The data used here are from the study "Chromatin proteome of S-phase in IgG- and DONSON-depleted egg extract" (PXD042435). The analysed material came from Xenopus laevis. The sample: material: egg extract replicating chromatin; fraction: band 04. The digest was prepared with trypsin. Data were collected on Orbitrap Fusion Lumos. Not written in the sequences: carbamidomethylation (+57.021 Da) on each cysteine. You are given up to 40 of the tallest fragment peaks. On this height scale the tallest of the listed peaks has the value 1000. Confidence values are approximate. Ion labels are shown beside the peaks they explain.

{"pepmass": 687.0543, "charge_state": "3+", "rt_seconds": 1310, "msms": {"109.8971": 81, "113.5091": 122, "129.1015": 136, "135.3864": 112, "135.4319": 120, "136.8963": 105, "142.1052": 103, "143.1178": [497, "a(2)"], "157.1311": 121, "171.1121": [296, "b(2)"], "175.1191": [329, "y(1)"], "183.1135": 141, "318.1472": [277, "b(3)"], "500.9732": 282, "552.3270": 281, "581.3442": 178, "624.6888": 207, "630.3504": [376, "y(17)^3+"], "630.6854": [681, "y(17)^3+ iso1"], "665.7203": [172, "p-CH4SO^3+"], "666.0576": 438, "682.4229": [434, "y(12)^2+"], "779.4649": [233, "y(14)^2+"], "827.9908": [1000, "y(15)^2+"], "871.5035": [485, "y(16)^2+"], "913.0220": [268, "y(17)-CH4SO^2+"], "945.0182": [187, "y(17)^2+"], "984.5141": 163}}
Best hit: AVM(ox)SPGHALSPVIRPLLER
Match probability: 90%
Formula: C91H155N27O25S; Precursor mass error: +0.1 ppm; Precursor neutral mass: 2058.141 Da